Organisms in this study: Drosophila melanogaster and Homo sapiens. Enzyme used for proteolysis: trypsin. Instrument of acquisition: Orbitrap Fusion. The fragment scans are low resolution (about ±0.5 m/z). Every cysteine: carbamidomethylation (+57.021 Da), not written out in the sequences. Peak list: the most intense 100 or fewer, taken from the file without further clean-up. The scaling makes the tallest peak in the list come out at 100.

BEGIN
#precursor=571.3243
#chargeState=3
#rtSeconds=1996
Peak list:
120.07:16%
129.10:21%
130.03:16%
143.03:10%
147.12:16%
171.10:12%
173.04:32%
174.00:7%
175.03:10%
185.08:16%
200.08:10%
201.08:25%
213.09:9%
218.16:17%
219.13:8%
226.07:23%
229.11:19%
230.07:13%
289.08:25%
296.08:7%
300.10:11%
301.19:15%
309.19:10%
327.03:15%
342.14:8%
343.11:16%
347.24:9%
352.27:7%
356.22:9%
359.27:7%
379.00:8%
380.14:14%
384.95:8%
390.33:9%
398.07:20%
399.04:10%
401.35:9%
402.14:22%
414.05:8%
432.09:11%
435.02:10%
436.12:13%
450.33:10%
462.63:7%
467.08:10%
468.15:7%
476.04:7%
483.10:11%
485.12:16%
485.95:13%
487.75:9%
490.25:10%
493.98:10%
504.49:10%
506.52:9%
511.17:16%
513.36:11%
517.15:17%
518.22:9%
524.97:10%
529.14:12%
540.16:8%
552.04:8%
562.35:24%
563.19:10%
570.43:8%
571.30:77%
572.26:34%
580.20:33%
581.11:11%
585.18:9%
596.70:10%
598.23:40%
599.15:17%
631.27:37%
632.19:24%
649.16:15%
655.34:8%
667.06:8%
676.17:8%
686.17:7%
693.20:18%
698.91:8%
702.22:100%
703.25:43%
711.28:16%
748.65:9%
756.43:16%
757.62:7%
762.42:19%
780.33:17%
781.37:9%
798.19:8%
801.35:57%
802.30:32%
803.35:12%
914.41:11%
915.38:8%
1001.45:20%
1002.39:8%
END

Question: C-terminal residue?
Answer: Lysine, symbol K.

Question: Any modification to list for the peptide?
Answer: Modifications to report: none.

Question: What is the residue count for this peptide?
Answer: Residue count: 17.

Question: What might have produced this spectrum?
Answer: ISPQTALSIVANDLAAK (0.99)

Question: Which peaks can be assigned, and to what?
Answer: 147.12 -> y1 | 218.16 -> y2 | 289.08 -> y3 | 402.14 -> y4 | 517.15 -> y5 | 631.27 -> y6 | 702.22 -> y7 | 801.35 -> y8 | 401.35 -> y8++ | 914.41 -> y9 | 1001.45 -> y10 | 756.43 -> y15++ | 201.08 -> b2 | 711.28 -> b7 | 200.08 -> y2-H2O | 698.91 -> y14-H2O++ | 580.20 -> b6-H2O | 780.33 -> b8-H2O | 173.04 -> a2 | 598.23 -> b6 or b12++ | 581.11 -> b6-H2O isotope | 703.25 -> y7 isotope | 781.37 -> b8-H2O isotope | 802.30 -> y8 isotope | 915.38 -> y9 isotope | 1002.39 -> y10 isotope

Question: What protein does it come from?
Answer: BRCA2-interacting transcriptional repressor EMSY (EMSY, Q9VQ58, Drosophila melanogaster), residues 103 to 119 (shared; other genes: 1).